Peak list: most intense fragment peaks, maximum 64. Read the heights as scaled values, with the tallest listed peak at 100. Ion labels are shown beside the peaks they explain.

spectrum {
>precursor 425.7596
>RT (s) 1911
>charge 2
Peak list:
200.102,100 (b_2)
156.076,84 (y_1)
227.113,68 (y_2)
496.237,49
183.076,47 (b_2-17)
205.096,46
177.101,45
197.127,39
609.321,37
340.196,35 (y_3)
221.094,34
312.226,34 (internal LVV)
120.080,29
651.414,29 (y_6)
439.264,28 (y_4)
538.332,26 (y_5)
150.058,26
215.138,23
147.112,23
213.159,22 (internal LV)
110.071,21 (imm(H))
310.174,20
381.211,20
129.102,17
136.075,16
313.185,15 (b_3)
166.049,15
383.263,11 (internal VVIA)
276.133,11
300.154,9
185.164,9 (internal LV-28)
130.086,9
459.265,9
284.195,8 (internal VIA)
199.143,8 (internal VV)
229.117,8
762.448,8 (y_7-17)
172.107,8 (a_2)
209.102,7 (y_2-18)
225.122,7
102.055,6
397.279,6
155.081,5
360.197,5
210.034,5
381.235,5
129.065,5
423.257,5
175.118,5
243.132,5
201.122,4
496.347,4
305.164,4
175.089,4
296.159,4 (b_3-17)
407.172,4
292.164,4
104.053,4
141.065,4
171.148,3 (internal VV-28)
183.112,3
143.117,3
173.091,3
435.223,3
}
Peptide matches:
1) AQLVVIAH, 0.99
Chemical formula: C39H67N11O10
Monoisotopic mass: 849.5072 Da
Share of listed intensity explained: 49%
Backbone bonds with an ion: 6 of 7
Protein: 60S ribosomal protein L7a (LOC116298215, A0A6P8I3M9)
Measured neutral mass: 849.505 Da
Cleavage: one end was not made by the enzyme
Order not fixed by the main ion series: A1-Q2

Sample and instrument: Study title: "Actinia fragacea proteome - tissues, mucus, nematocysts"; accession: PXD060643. The sample analysed here came from Actinia fragacea. Sample conditions: extract: SDT buffer protein extract, trypsin digest. Enzyme used for proteolysis: trypsin. MS instrument: Q Exactive HF | fragmentation: HCD.